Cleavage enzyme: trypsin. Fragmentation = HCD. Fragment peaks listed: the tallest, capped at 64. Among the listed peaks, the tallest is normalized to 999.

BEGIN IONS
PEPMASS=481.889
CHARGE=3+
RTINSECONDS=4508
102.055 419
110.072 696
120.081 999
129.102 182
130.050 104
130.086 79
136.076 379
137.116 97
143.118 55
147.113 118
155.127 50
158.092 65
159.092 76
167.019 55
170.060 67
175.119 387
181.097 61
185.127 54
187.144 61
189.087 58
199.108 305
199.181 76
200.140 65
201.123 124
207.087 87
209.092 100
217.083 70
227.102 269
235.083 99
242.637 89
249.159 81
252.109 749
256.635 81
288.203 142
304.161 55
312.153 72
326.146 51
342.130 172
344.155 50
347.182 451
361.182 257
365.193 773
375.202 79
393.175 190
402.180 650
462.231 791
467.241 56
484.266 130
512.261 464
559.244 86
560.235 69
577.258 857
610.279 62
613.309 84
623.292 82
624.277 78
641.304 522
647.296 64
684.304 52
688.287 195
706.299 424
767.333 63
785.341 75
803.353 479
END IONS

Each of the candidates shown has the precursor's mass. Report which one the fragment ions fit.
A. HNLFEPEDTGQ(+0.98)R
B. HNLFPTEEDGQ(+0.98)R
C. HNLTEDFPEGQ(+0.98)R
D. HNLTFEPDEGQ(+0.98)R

A = HNLFEPEDTGQ(+0.98)R. The number of matched b and y ions is 14 for A, 8 for B, 6 for C and 7 for D.

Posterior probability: 99%
Fragment ions: y1 = 175.12; y2 = 304.16; y3 = 361.18; y3^2 = 181.10; y4 = 462.23; y5 = 577.26; y6 = 706.30; y7 = 803.35; y7^2 = 402.18; b2 = 252.11; b3 = 365.19; b4 = 512.26; b4^2 = 256.64; b5 = 641.30; y1-NH3 = 158.09; y3-NH3 = 344.16; y5-H2O = 559.24; y5-NH3 = 560.24; y6-H2O = 688.29; y7-H2O = 785.34; y7-H2O^2 = 393.18; b2-NH3 = 235.08; b3-H2O = 347.18; b5-H2O = 623.29; b5-NH3 = 624.28; b5-H2O^2 = 312.15; a4 = 484.27; a5 = 613.31; internal DT-CO = 189.09; internal EP-CO = 199.11; internal EP-H2O = 209.09; internal DT = 217.08; internal EP = 227.10; internal PED = 342.13; internal NLF = 375.20; Imm-E = 102.06; Imm-H = 110.07; Imm-F = 120.08